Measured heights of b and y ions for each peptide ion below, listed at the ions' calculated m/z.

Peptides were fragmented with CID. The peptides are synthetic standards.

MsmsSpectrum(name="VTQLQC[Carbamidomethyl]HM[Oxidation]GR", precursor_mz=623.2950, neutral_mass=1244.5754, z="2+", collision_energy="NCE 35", data=[(232.140,25.0,"y2"),(329.182,25.0,"b3"),(379.176,25.0,"y3"),(442.266,37.5,"b4"),(459.208,25.0,"y7^2+"),(516.235,37.5,"y4"),(523.237,75.0,"y8^2+"),(570.325,37.5,"b5"),(573.761,87.5,"y9^2+"),(676.265,62.5,"y5"),(804.324,100.0,"y6"),(867.414,37.5,"b7"),(917.408,50.0,"y7"),(1014.450,12.5,"b8"),(1045.467,12.5,"y8"),(1071.471,37.5,"b9")])

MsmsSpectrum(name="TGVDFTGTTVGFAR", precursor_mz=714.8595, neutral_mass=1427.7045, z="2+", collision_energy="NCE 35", data=[(246.156,7.0,"y2"),(258.145,4.0,"b3"),(373.172,17.0,"b4"),(393.224,12.0,"y3"),(450.246,60.0,"y4"),(520.240,22.0,"b5"),(549.314,26.0,"y5"),(586.291,4.0,"y11^2+"),(621.288,19.0,"b6"),(635.825,7.0,"y12^2+"),(650.362,29.0,"y6"),(664.336,2.0,"y13^2+"),(678.309,5.0,"b7"),(751.410,23.0,"y7"),(779.357,6.0,"b8"),(808.431,100.0,"y8"),(880.405,6.0,"b9"),(909.479,95.0,"y9"),(979.473,12.0,"b10"),(1036.495,5.0,"b11"),(1056.547,32.0,"y10"),(1171.574,39.0,"y11"),(1183.563,6.0,"b12"),(1254.600,4.0,"b13"),(1270.643,1.0,"y12")])

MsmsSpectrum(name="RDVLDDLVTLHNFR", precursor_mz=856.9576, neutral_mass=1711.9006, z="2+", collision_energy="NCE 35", data=[(272.135,5.0,"b2"),(322.187,3.0,"y2"),(371.204,5.0,"b3"),(436.230,3.0,"y3"),(443.748,2.0,"y7^2+"),(463.751,1.0,"b8^2+"),(484.288,8.0,"b4"),(557.804,2.0,"y9^2+"),(570.817,2.0,"b10^2+"),(573.289,10.0,"y4"),(599.315,88.0,"b5"),(615.317,2.0,"y10^2+"),(639.346,7.0,"b11^2+"),(671.859,2.0,"y11^2+"),(686.373,9.0,"y5"),(696.367,11.0,"b12^2+"),(714.342,98.0,"b6"),(721.394,7.0,"y12^2+"),(769.902,8.0,"b13^2+"),(778.907,6.0,"y13^2+"),(787.421,12.0,"y6"),(827.426,16.0,"b7"),(886.489,6.0,"y7"),(926.494,8.0,"b8"),(999.573,100.0,"y8"),(1027.542,3.0,"b9"),(1114.600,87.0,"y9"),(1140.626,12.0,"b10"),(1229.627,8.0,"y10"),(1277.685,3.0,"b11"),(1342.711,4.0,"y11"),(1391.728,3.0,"b12"),(1441.780,14.0,"y12"),(1538.796,6.0,"b13"),(1556.807,7.0,"y13")])

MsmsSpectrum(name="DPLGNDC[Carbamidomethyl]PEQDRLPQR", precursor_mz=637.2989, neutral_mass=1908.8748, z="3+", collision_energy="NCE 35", data=[(213.087,2.0,"b2"),(326.171,7.0,"b3"),(335.211,2.0,"y5^2+"),(383.193,4.0,"b4"),(400.230,2.0,"y3"),(456.754,2.0,"y7^2+"),(497.235,3.0,"b5"),(569.802,13.0,"y9^2+"),(612.262,5.0,"b6"),(649.817,19.0,"y10^2+"),(669.415,1.0,"y5"),(707.331,14.0,"y11^2+"),(755.833,2.0,"b13^2+"),(764.352,21.0,"y12^2+"),(772.293,2.0,"b7"),(784.442,6.0,"y6"),(792.863,100.0,"y13^2+"),(849.405,25.0,"y14^2+"),(868.389,2.0,"b15^2+")])

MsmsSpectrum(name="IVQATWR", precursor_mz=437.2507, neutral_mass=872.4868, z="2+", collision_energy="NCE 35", data=[(175.119,3.0,"y1"),(213.160,33.0,"b2"),(331.174,31.0,"y5^2+"),(341.218,19.0,"b3"),(361.198,8.0,"y2"),(380.709,7.0,"y6^2+"),(412.255,6.0,"b4"),(462.246,12.0,"y3"),(513.303,3.0,"b5"),(533.283,35.0,"y4"),(661.342,100.0,"y5"),(760.410,4.0,"y6")])

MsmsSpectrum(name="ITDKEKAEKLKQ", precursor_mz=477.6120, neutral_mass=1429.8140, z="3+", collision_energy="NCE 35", data=[(147.076,3.0,"y1"),(215.139,5.0,"b2"),(258.679,2.0,"y4^2+"),(275.171,1.0,"y2"),(323.200,4.0,"y5^2+"),(330.166,6.0,"b3"),(358.203,12.0,"b6^2+"),(358.719,9.0,"y6^2+"),(388.255,3.0,"y3"),(393.721,50.0,"b7^2+"),(422.766,20.0,"y7^2+"),(458.261,100.0,"b4"),(487.287,2.0,"y8^2+"),(516.350,29.0,"y4"),(522.290,8.0,"b9^2+"),(551.335,34.0,"y9^2+"),(578.832,7.0,"b10^2+"),(587.304,12.0,"b5"),(608.848,49.0,"y10^2+"),(642.880,48.0,"b11^2+"),(645.393,25.0,"y5"),(659.372,98.0,"y11^2+"),(715.398,12.0,"b6"),(716.430,15.0,"y6"),(786.436,14.0,"b7"),(844.525,1.0,"y7"),(1043.573,2.0,"b9")])

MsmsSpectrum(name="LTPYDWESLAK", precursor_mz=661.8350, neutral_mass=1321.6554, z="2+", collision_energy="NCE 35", data=[(215.139,2.0,"b2"),(554.769,100.0,"y9^2+"),(605.293,1.0,"y10^2+"),(733.388,1.0,"y6"),(1108.531,13.0,"y9")])

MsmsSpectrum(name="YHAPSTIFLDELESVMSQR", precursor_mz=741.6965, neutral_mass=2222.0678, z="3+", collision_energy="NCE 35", data=[(301.130,2.0,"b2"),(303.178,10.0,"y2"),(372.167,7.0,"b3"),(390.210,63.0,"y3"),(418.700,2.0,"y7^2+"),(459.229,3.0,"b8^2+"),(475.242,5.0,"y8^2+"),(515.771,3.0,"b9^2+"),(521.250,73.0,"y4"),(556.251,2.0,"b5"),(573.285,4.0,"b10^2+"),(597.277,3.0,"y10^2+"),(620.318,23.0,"y5"),(637.806,18.0,"b11^2+"),(653.819,2.0,"y11^2+"),(657.299,37.0,"b6"),(694.348,32.0,"b12^2+"),(707.350,40.0,"y6"),(727.353,5.0,"y12^2+"),(758.870,26.0,"b13^2+"),(770.383,9.0,"b7"),(802.386,24.0,"b14^2+"),(834.419,17.0,"y14^2+"),(836.393,36.0,"y7"),(851.920,62.0,"b15^2+"),(917.452,100.0,"b8"),(926.461,3.0,"y16^2+"),(949.477,6.0,"y8"),(960.956,28.0,"b17^2+"),(961.980,13.0,"y17^2+"),(1024.985,18.0,"b18^2+"),(1030.536,4.0,"b9"),(1078.520,1.0,"y9"),(1145.563,3.0,"b10"),(1193.547,3.0,"y10"),(1274.605,4.0,"b11")])

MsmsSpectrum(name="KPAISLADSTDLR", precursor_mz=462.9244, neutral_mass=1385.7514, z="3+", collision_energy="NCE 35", data=[(288.203,50.0,"y2"),(296.158,30.0,"y5^2+"),(305.700,10.0,"b6^2+"),(341.218,90.0,"b7^2+"),(353.672,40.0,"y6^2+"),(389.190,20.0,"y7^2+"),(398.732,100.0,"b8^2+"),(403.230,80.0,"y3"),(410.276,20.0,"b4"),(442.248,50.0,"b9^2+"),(492.772,20.0,"b10^2+"),(497.308,20.0,"b5"),(504.278,60.0,"y4"),(550.285,20.0,"b11^2+"),(591.310,50.0,"y5"),(610.392,100.0,"b6"),(681.429,50.0,"b7"),(706.337,70.0,"y6"),(796.456,20.0,"b8")])

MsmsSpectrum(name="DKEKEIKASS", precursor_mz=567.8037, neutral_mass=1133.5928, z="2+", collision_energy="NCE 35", data=[(193.082,6.0,"y2"),(244.129,13.0,"b2"),(264.119,3.0,"y3"),(315.658,2.0,"b5^2+"),(372.200,3.0,"b6^2+"),(373.172,22.0,"b3"),(381.721,1.0,"y7^2+"),(392.214,25.0,"y4"),(436.248,15.0,"b7^2+"),(446.243,5.0,"y8^2+"),(471.766,60.0,"b8^2+"),(501.267,34.0,"b4"),(505.298,34.0,"y5"),(510.290,96.0,"y9^2+"),(515.282,100.0,"b9^2+"),(630.309,10.0,"b5"),(634.341,23.0,"y6"),(743.393,27.0,"b6"),(762.436,41.0,"y7"),(871.488,22.0,"b7"),(891.478,38.0,"y8"),(942.525,12.0,"b8"),(1029.557,2.0,"b9")])

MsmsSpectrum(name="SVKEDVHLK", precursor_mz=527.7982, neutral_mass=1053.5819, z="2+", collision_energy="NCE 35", data=[(187.108,3.0,"b2"),(260.197,6.0,"y2"),(315.203,1.0,"b3"),(397.256,6.0,"y3"),(398.203,18.0,"b7^2+"),(434.748,100.0,"y7^2+"),(444.245,7.0,"b4"),(454.745,11.0,"b8^2+"),(484.282,6.0,"y8^2+"),(496.324,27.0,"y4"),(559.272,20.0,"b5"),(611.351,15.0,"y5"),(658.341,5.0,"b6"),(740.394,38.0,"y6"),(795.400,12.0,"b7"),(868.489,24.0,"y7"),(908.484,18.0,"b8")])

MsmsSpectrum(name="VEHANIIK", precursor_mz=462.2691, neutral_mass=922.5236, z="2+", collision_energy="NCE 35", data=[(147.113,4.0,"y1"),(229.118,7.0,"b2"),(260.197,3.0,"y2"),(348.214,100.0,"y6^2+"),(366.177,9.0,"b3"),(412.735,11.0,"y7^2+"),(437.214,2.0,"b4"),(487.324,4.0,"y4"),(551.257,1.0,"b5"),(558.361,16.0,"y5"),(664.341,8.0,"b6"),(695.420,29.0,"y6"),(777.425,9.0,"b7"),(824.462,2.0,"y7")])

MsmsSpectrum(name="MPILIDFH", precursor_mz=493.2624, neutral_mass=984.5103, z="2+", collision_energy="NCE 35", data=[(156.077,4.3,"y1"),(229.101,6.5,"b2"),(303.145,78.3,"y2"),(342.185,42.4,"b3"),(379.216,29.3,"y6^2+"),(418.172,10.9,"y3"),(427.742,100.0,"y7^2+"),(455.269,18.5,"b4"),(531.256,46.7,"y4"),(568.353,6.5,"b5"),(644.340,38.0,"y5"),(683.380,65.2,"b6"),(757.424,35.9,"y6"),(830.448,4.3,"b7"),(854.477,30.4,"y7")])